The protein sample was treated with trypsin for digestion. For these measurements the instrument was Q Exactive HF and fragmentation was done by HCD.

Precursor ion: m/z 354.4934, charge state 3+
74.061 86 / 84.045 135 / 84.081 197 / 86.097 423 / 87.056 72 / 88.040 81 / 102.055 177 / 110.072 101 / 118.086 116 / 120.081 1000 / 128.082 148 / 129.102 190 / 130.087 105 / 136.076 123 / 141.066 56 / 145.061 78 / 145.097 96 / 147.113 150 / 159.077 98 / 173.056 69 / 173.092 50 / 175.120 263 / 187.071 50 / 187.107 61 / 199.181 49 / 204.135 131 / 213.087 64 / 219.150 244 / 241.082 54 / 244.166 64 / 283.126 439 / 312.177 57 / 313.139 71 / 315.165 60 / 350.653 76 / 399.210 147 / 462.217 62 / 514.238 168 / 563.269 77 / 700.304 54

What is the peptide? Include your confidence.
FVDGEDSHR - 0.99

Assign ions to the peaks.
175.120: y1
312.177: y2
399.210: y3
514.238: y4
700.304: y6
350.653: y6 2+
313.139: y5-H2O 2+
219.150: a2
84.045: E-H2O immonium
88.040: D immonium
102.055: E immonium
110.072: H immonium
120.081: F immonium

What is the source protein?
Dihydroorotate dehydrogenase (quinone), mitochondrial (dhod-1, O01815, Caenorhabditis elegans), residues 58 to 66.

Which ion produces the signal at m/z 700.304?
The signal at m/z 700.304 corresponds to y6, namely the last 6 residues (GEDSHR), charge 1+.